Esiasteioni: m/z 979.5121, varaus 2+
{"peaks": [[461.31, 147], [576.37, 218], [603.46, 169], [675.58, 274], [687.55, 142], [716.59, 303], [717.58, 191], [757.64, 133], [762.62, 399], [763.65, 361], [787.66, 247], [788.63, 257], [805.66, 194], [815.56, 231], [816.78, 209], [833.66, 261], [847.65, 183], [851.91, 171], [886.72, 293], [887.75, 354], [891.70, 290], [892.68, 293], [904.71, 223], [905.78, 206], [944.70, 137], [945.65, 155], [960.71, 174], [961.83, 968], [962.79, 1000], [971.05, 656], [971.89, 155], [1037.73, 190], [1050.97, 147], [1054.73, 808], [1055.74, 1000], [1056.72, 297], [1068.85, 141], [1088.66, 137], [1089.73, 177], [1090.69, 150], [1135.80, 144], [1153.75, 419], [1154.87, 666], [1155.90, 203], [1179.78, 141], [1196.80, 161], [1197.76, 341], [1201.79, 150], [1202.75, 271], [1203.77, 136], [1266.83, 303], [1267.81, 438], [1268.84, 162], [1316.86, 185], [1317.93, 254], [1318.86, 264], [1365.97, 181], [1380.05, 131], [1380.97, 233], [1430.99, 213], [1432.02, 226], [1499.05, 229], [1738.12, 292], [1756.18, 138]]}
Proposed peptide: ASVTGYLLVYESVD[Carbamidomethyl]GTVK, very low, 30%
Observed mass: 1957.010 Da
Explained peaks:
- y5, 576.37
- y6 +V, 675.58
- y7 +S, 762.62
- y8 +E, 891.70
- y9 +Y, 1054.73
- y10 +V, 1153.75
- y11 +L, 1266.83
- y12 +L, 1380.05
- b8, 805.66
- b9 +V, 904.71
- b11 +YE, 1196.80
- b8-H2O, 787.66
- b8-NH3, 788.63
- b9-H2O, 886.72

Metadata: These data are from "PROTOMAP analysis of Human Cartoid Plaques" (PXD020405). The biological material was derived from Homo sapiens. The sample: material: carotid atherosclerotic plaque tissue; clinical group: carotid atherosclerosis; method: SDS-PAGE in-gel tryptic digest, label-free LC-MS/MS; fraction: gel band 1. Digest: trypsin. Dissociation method: CID. Fragment tolerance: 0.5 m/z.